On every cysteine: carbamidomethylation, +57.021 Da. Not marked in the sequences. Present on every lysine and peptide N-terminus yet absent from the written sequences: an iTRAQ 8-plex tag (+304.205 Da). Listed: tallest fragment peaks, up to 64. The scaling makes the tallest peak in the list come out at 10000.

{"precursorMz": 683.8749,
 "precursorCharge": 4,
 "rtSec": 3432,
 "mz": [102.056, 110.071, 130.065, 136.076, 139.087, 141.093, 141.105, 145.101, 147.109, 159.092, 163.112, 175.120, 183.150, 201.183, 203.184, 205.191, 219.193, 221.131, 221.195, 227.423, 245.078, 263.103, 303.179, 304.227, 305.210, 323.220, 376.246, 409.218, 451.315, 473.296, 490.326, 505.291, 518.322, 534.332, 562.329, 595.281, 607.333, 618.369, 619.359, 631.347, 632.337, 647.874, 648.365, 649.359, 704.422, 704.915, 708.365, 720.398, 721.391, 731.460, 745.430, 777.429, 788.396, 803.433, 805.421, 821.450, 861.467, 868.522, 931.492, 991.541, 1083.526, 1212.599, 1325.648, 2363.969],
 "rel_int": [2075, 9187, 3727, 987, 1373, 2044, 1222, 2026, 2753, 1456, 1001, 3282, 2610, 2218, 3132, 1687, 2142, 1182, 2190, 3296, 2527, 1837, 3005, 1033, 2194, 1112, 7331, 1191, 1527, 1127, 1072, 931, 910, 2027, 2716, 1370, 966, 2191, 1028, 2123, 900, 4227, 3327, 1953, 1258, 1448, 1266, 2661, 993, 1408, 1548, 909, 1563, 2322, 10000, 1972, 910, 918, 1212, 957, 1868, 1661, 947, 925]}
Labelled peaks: 175.12 y1+ +R | 409.22 y3+ +FS | 595.28 y5+ +GE | 708.37 y6+ +I | 805.42 y7+ +P | 619.36 y8++ +K | 647.87 y9++ +G | 704.42 y10++ +I | 376.25 b1+ +A | 562.33 b2+ +W | 649.36 b3+ +S | 720.40 b4+ +A | 821.45 b5+ +T | 1083.53 b7+ +FD | 1212.60 b8+ +E | 1325.65 b9+ +L | 788.40 y7-NH3+ | 631.35 b3-H2O+ | 803.43 b5-H2O+ | 534.33 a2+ | 245.08 internal DE | 263.10 internal FD | 490.33 internal GK | 102.06 immonium E | 159.09 immonium W | 305.21 tag ion
Shortlist:
* AWSATFDELIGKPIGEFSR (confidence 99%)
Modified residues: only the fixed ones | Mass error: -3.3 ppm | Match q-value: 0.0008

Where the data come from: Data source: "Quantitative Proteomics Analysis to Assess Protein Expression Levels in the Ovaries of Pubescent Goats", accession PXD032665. The sample originates from Capra hircus. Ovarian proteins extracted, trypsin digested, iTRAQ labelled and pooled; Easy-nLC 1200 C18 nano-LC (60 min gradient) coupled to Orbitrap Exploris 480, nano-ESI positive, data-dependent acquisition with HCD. Sample details: strain: Anhui white goat; material: ovary; itraq mix: prepubertal and pubertal ovaries. Proteins were digested with trypsin.